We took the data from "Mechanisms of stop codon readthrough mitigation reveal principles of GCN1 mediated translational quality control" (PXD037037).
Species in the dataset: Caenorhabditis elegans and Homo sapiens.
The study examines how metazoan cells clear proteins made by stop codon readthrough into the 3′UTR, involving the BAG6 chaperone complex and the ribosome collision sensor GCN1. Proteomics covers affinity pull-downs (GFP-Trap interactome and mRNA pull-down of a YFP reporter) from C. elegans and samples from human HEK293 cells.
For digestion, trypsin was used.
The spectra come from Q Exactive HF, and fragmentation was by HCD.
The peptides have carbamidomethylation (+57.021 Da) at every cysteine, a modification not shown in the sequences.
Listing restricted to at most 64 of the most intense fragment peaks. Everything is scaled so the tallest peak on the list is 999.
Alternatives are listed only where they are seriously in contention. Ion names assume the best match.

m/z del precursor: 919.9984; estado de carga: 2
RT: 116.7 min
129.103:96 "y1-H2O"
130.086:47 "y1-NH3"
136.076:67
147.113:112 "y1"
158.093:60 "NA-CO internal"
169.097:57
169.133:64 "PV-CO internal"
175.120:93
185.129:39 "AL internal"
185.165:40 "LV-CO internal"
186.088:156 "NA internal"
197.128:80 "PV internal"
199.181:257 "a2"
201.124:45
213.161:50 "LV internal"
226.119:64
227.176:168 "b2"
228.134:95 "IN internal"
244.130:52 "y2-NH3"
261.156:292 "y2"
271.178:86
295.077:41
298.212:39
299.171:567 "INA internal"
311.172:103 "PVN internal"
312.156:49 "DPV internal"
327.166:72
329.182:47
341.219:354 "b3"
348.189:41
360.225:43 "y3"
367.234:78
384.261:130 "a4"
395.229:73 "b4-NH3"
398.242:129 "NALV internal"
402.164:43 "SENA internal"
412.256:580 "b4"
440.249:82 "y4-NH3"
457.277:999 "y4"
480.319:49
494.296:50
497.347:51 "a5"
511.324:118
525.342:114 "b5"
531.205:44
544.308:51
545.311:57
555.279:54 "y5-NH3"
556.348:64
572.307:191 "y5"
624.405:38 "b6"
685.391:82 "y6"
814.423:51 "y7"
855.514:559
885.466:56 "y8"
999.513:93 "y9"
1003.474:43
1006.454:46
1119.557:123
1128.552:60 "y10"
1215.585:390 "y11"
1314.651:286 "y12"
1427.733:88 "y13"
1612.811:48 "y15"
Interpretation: IINALVSENAEIDPVNK
Probability: 99%
Precursor error: +2.0 ppm; Matched intensity: 77%